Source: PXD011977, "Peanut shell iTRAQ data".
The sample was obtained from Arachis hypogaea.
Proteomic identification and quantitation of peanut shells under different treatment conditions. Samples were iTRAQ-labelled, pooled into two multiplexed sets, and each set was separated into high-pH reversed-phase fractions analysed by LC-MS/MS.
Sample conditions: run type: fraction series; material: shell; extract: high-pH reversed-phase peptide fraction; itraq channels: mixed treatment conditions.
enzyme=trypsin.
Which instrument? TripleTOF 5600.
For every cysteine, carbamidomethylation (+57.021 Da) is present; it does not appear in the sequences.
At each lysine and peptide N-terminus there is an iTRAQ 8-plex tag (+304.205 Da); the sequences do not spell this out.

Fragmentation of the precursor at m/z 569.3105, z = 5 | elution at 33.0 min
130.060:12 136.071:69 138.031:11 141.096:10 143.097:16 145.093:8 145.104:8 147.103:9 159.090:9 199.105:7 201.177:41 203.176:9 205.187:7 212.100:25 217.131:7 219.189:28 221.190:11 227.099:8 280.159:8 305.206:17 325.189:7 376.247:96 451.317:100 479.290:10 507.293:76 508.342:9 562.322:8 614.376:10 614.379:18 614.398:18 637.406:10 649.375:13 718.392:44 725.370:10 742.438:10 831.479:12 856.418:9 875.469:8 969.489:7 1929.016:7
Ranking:
1. AMPNILMLRPADGN[+0.9840]ETAGAYK (45%)
2. AMPNILMLRPADGNETAGAYK selected as M+1 (35%)
The 1 Da shift has two readings: isotope or deamidation.
Ions assigned under the best match: 325.19: int(PNI), 376.25: b1, 451.32: y1, 479.29: a2, 507.29: b2, 614.38: y2, 718.39: b4, 742.44: y4, 831.48: b5, 875.47: y14-H2O 2+, 1929.02: b15